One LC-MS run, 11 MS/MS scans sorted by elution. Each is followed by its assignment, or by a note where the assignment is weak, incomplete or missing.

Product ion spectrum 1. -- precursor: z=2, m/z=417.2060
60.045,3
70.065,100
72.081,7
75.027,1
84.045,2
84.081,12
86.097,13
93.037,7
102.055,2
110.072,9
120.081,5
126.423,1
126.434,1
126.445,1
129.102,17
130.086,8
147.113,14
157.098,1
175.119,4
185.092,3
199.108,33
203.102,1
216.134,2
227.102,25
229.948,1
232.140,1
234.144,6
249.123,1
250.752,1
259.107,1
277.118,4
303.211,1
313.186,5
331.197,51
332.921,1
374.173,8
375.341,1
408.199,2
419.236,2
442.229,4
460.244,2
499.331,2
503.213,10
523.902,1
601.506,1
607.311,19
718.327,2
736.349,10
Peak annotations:
immonium P 70.07
y3+ 331.20
a2+ 199.11
b2+ 227.10
y5+ 607.31
y1-H2O+ 129.10
y1+ 147.11
immonium K-NH3 84.08
y6+ 736.35
b4+ 503.21
b3+ 374.17
y1-NH3+ 130.09
y2+ 234.14
y3-H2O+ 313.19
immonium F 120.08
y4-H2O+ 442.23
int(EF) 277.12
immonium S 60.05
int(PS) 185.09
immonium E 102.06
y2-H2O+ 216.13
y4+ 460.24
precursor-H2O++ 408.20
immonium E-H2O 84.05
int(EF-H2O) 259.11
int(EF-CO) 249.12
int(PS-CO) 157.10
Interpretation: PEFEPSK
Confidence: 0.99
Observed mass: 832.397 Da

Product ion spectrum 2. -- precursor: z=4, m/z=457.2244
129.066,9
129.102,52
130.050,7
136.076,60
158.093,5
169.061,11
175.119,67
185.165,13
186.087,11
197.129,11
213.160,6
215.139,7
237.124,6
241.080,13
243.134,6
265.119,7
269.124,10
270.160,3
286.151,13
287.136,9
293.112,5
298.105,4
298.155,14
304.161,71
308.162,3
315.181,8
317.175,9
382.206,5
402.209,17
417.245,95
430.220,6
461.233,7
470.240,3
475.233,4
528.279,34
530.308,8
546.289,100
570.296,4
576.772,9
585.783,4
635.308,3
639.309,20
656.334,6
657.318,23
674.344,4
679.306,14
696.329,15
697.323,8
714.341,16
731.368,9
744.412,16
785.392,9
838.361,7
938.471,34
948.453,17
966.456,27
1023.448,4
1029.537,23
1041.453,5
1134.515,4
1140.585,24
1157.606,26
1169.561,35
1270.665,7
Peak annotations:
y4+ 546.29
y3+ 417.25
y2+ 304.16
y1+ 175.12
immonium Y 136.08
y4-H2O+ 528.28
a8+ 938.47
b8+ 966.46
y5-NH3+ 657.32
b3+ 402.21
b8-H2O+ 948.45
y6-NH3+ 714.34
b2-NH3+ 298.16
y2-H2O+ 286.15
int(GQ) 186.09
y6+ 731.37
b10++ 576.77
y2-NH3+ 287.14
b7-H2O+ 785.39
b4+ 530.31
b2+ 315.18
int(EL-CO) 215.14
int(TY) 265.12
int(TY-CO) 237.12
int(EL) 243.13
y5-H2O+ 656.33
int(YE) 293.11
b2++ 158.09
y5+ 674.34
b10-H2O+ 1134.52
Interpretation: KWSKN[+0.9840]GTYEGQELER
Confidence: 0.95
Observed mass: 1824.868 Da

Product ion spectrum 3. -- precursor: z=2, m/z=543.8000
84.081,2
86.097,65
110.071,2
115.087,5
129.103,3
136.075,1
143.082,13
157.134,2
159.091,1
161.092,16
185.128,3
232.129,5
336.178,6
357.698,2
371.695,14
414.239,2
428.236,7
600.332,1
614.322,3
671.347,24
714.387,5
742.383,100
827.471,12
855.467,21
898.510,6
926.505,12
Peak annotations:
b8+ 742.38
immonium L/I 86.10
b7+ 671.35
b9+ 855.47
y2+ 161.09
b8++ 371.70
y2-H2O+ 143.08
a9+ 827.47
b10+ 926.51
b9++ 428.24
b7++ 336.18
a10+ 898.51
a8+ 714.39
y3+ 232.13
int(AI) 185.13
b6+ 614.32
int(AI-CO) 157.13
Interpretation: REASVAGAIAAA
Confidence: 0.85
Observed mass: 1085.585 Da

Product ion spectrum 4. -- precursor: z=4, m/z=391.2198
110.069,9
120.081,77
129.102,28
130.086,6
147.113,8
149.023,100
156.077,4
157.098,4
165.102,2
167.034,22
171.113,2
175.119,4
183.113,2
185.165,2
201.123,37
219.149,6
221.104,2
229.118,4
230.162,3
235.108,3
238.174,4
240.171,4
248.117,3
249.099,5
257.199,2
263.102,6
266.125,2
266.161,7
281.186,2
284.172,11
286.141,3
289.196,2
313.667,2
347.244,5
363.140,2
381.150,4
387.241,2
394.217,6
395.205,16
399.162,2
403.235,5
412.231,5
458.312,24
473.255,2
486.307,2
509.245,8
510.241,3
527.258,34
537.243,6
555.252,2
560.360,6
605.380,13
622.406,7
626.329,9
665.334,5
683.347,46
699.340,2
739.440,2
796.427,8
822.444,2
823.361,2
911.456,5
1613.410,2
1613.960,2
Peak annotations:
immonium F 120.08
y6+ 683.35
int(DL-CO) 201.12
y4+ 527.26
b2++ 129.10
y3-NH3+ 395.21
y2+ 284.17
y5+ 626.33
y4-H2O+ 509.25
y1+ 147.11
y7+ 796.43
y2-H2O+ 266.16
y1-NH3+ 130.09
int(FD) 263.10
y8+ 911.46
y3+ 412.23
y6-H2O+ 665.33
int(DQH) 381.15
int(DL) 229.12
int(GV) 157.10
b2-NH3+ 240.17
int(FD-CO) 235.11
int(DLG) 286.14
b4-NH3+ 486.31
b3-NH3+ 387.24
y5++ 313.67
int(QH) 266.13
b2+ 257.20
int(LG) 171.11
Interpretation: KKFVFDLGVDQHK with an M+1 precursor
Confidence: 0.99
Observed mass: 1560.850 Da (M+1 peak)

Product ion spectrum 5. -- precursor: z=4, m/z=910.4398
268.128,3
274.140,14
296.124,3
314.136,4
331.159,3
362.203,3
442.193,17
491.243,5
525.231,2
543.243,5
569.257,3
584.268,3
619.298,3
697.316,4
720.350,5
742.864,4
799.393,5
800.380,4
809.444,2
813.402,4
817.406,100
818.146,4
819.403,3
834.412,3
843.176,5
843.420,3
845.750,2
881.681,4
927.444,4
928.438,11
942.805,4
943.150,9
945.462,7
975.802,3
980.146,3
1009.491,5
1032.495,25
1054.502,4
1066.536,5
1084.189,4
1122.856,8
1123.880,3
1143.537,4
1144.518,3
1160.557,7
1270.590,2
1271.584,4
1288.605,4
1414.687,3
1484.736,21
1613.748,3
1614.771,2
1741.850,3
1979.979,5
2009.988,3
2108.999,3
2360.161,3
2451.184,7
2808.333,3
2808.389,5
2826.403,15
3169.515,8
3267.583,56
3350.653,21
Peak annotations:
y7+ 817.41
y29-H3PO4+ 3267.58
y9+ 1032.50
y13+ 1484.74
int(PSEQ) 442.19
y25-H3PO4+ 2826.40
b3+ 274.14
y8-NH3+ 928.44
y8+ 945.46
y10+ 1160.56
y17++ 1009.49
y7-H2O+ 799.39
y6+ 720.35
y4+ 491.24
y7-NH3+ 800.38
y11+ 1288.61
b7-H2O+ 697.32
y8-H2O+ 927.44
y11-NH3+ 1271.58
int(PSE) 314.14
y10-NH3+ 1143.54
y13++ 742.86
y5+ 619.30
y20+ 2360.16
int(PTQEQ) 584.27
y3+ 362.20
b6-H2O+ 569.26
y14+ 1613.75
y15+ 1741.85
int(PSE-H2O) 296.12
y11-H2O+ 1270.59
Interpretation: TATPSEQPTAS[+79.9663]KTQLFEKEPVQQSQPTQEQSK
Confidence: 0.35
Runners-up: TATPS[+79.9663]EQPTASKTQLFEKEPVQQSQPTQEQSK - 0.30; TATPSEQPT[+79.9663]ASKTQLFEKEPVQQSQPTQEQSK - 0.20; TATPSEQPTASKT[+79.9663]QLFEKEPVQQSQPTQEQSK - 0.05
These differ only in where the modification sits.
Observed mass: 3637.730 Da

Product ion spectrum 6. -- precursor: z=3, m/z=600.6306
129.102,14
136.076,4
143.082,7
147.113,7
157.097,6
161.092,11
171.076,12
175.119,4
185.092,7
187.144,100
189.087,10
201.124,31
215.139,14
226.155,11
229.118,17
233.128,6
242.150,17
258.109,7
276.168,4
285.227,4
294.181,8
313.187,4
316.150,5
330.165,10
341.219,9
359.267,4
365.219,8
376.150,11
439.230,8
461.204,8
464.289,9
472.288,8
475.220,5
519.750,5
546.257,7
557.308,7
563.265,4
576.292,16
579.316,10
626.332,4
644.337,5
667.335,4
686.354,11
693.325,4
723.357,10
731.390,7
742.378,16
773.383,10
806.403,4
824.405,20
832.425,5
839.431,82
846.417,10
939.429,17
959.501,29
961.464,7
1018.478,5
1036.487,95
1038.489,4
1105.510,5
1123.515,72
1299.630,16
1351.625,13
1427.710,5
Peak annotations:
y7+ 839.43
y11+ 1299.63
y6+ 742.38
y1-H2O+ 129.10
b2-H2O+ 171.08
int(PYD) 376.15
a2+ 161.09
int(PKPSFE) 686.35
y5+ 579.32
b2+ 189.09
y4+ 464.29
y2+ 294.18
y3+ 365.22
int(PSFE) 461.20
int(PKPSF) 557.31
y1+ 147.11
b3-H2O+ 258.11
int(PYDVA) 546.26
b9+ 961.46
b8+ 832.43
int(PYDV) 475.22
y12+ 1427.71
immonium Y 136.08
b7-H2O+ 667.34
int(PYDVAF) 693.33
int(SPK) 313.19
y14++ 806.40
Interpretation: STSPKPSFEPYDVAFK
Confidence: 0.90
Observed mass: 1798.870 Da

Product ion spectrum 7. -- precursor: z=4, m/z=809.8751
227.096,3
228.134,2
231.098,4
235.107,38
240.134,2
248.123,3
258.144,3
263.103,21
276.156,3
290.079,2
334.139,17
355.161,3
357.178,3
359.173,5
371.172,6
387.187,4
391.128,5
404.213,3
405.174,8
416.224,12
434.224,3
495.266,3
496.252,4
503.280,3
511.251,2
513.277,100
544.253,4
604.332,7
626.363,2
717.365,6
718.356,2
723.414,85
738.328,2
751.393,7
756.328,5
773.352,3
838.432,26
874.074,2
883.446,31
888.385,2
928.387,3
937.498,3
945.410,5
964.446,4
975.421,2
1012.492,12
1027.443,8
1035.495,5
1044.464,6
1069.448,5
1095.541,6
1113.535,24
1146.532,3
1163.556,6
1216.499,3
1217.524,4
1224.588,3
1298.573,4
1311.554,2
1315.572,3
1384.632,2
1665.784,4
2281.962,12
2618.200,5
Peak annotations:
a2+ 235.11
y7+ 838.43
b2+ 263.10
b3+ 334.14
b22-H2O+ 2281.96
b4+ 405.17
y6+ 751.39
y5+ 604.33
b10+ 1069.45
y24+ 2618.20
y3-NH3+ 387.19
y4+ 503.28
y11+ 1224.59
int(VQE) 357.18
y3+ 404.21
y2+ 276.16
y8+ 937.50
y2-H2O+ 258.14
Interpretation: DFAAVDPTHN[+0.9840]HASAHPEDVEGTVSFTVQEK
Confidence: 0.65
Observed mass: 3235.471 Da

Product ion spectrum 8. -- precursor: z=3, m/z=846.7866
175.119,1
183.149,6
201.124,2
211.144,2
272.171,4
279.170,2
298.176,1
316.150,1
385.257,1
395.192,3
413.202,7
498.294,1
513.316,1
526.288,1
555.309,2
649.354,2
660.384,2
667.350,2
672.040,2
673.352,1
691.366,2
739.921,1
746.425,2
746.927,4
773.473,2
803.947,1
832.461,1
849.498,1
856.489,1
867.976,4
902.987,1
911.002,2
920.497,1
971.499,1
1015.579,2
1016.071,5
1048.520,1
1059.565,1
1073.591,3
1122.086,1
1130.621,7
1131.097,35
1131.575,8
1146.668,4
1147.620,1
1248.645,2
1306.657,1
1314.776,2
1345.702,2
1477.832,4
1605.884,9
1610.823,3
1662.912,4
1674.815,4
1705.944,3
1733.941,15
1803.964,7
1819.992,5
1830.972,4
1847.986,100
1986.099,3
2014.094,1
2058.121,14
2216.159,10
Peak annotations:
b17+ 1847.99
b16+ 1733.94
b19+ 2058.12
b14+ 1605.88
int(PISD) 413.20
int(PI-CO) 183.15
a17+ 1819.99
b15+ 1662.91
b13+ 1477.83
b17-NH3+ 1830.97
b10+ 1146.67
a16+ 1705.94
int(IS) 201.12
y2+ 279.17
b6+ 667.35
int(PI) 211.14
y6+ 691.37
int(ISD) 316.15
y6-H2O+ 673.35
b21-NH3++ 1122.09
int(PIS) 298.18
int(PISDI) 526.29
Interpretation: TPRPTNPILRPAYQGANPISDIF
Confidence: 0.90
Observed mass: 2537.338 Da

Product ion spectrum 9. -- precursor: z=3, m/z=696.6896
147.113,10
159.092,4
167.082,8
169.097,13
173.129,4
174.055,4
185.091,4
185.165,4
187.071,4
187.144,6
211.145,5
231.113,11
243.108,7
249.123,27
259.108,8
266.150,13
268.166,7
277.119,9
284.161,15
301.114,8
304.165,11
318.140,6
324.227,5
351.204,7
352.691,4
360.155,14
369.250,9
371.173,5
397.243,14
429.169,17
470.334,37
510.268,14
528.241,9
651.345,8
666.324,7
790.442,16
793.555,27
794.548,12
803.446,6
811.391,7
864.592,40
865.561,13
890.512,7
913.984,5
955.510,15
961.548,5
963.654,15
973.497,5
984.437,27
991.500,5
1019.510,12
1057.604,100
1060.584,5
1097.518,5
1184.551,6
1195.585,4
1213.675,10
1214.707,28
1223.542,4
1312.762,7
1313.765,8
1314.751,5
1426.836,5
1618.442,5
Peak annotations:
y8+ 984.44
b5+ 510.27
b2+ 169.10
y1+ 147.11
y6+ 651.35
y3+ 351.20
y10+ 1184.55
b8+ 803.45
b10-H2O+ 973.50
y9+ 1097.52
immonium W 159.09
Interpretation: APFPPPPVTSIDW[+31.9898]SNVGFK
Confidence: 0.40
Observed mass: 2087.047 Da

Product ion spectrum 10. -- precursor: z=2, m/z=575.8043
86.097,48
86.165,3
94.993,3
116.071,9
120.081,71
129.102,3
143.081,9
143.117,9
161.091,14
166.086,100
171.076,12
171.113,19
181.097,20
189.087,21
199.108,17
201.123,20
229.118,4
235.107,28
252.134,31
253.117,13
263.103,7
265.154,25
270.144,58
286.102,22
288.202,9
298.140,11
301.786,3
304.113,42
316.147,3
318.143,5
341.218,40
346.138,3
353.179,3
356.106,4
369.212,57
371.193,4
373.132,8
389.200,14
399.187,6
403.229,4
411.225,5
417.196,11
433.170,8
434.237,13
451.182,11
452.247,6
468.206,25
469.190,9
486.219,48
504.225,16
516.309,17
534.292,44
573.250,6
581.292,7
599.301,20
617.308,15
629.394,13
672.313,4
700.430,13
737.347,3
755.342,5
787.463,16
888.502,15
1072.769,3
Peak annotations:
y1+ 166.09
immonium F 120.08
int(PTA) 270.14
int(PTAV) 369.21
immonium L/I 86.10
b5-H2O+ 486.22
y5+ 534.29
b3+ 304.11
int(PTA-H2O) 252.13
y2+ 265.15
b3-H2O+ 286.10
b2+ 189.09
b6-H2O+ 599.30
int(PT-H2O) 181.10
int(IS) 201.12
int(AV) 171.11
int(PT) 199.11
b5+ 504.23
b6+ 617.31
a2+ 161.09
a4+ 389.20
b2-H2O+ 171.08
b4+ 417.20
int(DIS-H2O) 298.14
int(AV-CO) 143.12
b4-H2O+ 399.19
int(DI) 229.12
int(DIS) 316.15
Interpretation: STDISIPTAVF
Confidence: 0.99
Observed mass: 1149.594 Da

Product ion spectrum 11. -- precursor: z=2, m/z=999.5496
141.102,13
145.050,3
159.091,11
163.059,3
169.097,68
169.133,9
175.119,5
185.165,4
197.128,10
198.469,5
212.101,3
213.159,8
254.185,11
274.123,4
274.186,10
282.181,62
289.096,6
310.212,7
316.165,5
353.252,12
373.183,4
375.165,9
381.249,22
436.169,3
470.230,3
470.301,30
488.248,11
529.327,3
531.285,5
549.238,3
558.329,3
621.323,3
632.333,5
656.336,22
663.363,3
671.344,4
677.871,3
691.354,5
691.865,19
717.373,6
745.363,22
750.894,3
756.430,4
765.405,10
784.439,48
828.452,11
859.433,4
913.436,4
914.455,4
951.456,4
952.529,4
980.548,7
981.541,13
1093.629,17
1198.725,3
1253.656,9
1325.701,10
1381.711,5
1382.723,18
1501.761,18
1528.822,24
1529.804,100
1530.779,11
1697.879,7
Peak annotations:
b7+ 784.44
y5+ 470.30
b10+ 1093.63
b11+ 1253.66
b9+ 980.55
b13++ 691.35
b13+ 1381.71
a7+ 756.43
b6+ 671.34
Interpretation: KPAPNYIPVLC[+57.0215]AGFPAIVA
Confidence: 0.75
Observed mass: 1997.085 Da

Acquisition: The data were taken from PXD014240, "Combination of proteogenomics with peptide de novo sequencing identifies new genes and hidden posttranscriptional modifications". Species: Sordaria macrospora. Sample details: strain: R19027 (wild type); genotype: wild type; genome: PRJNA391581; material: mycelium; time: 7 days; medium: BMM liquid medium; method: trypsin digestion, pH 8. The protease used was trypsin.